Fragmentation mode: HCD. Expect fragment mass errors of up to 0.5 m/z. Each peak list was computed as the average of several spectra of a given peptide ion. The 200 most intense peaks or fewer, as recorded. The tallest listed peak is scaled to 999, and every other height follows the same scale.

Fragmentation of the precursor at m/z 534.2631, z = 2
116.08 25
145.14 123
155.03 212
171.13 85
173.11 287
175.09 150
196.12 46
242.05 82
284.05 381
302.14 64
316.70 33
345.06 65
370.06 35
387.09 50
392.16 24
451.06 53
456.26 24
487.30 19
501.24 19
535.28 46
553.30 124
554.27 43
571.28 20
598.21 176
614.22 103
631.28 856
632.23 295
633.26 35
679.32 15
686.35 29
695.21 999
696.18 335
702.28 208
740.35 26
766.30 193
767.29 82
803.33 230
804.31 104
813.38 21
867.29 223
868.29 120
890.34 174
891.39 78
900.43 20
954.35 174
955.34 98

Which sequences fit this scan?
LSTAPFM[Oxidation]ER
Conf.: 99%

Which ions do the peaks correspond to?
a2 = 173.11 | y1 = 175.09 | b3-18 = 284.05 | b3 = 302.14 | a4 = 345.06 | y3 = 451.06 | y4 = 598.21 | y5 = 695.21 | y5 M+1 = 696.18 | y6 = 766.30 | y6 M+1 = 767.29 | y7 = 867.29 | y7 M+1 = 868.29 | y8 = 954.35 | y8 M+1 = 955.34